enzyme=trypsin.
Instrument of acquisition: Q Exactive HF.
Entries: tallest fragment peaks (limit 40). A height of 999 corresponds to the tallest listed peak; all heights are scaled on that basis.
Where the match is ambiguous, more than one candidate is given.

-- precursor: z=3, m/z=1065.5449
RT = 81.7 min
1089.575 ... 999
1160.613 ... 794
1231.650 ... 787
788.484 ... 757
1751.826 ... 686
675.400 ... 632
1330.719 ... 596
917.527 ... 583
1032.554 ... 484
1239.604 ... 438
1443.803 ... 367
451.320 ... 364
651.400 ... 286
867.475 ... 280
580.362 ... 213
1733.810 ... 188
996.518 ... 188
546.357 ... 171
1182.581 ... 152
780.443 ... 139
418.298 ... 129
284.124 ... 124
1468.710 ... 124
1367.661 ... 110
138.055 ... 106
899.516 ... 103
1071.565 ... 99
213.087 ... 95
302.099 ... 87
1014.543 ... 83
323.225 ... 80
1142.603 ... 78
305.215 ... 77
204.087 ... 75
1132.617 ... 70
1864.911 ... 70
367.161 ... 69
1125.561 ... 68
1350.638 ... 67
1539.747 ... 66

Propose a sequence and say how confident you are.
(tmtpro)-LGAELEDGAAVLPDATQGGEESEAEK(tmtpro) 99%

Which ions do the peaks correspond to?
b(8) at 1089.575; b(9) at 1160.613; b(10) at 1231.650; b(5) at 788.484; y(14) at 1751.826; b(4) at 675.400; b(11) at 1330.719; b(6) at 917.527; b(7) at 1032.554; y(9) at 1239.604; b(12) at 1443.803; y(1) at 451.320; y(3) at 651.400; y(5) at 867.475; y(2) at 580.362; y(14)-H2O at 1733.810; y(6) at 996.518; b(3) at 546.357; y(8) at 1182.581; y(4) at 780.443; b(1) at 418.298; int PDA at 284.124; y(11) at 1468.710; y(10) at 1367.661; b(6)-H2O at 899.516; b(8)-H2O at 1071.565; int PD at 213.087; int EDG at 302.099; b(7)-H2O at 1014.543; b(9)-H2O at 1142.603; cleaved tag at 305.215; a(9) at 1132.617; y(15) at 1864.911; y(7) at 1125.561; y(10)-NH3 at 1350.638; y(12) at 1539.747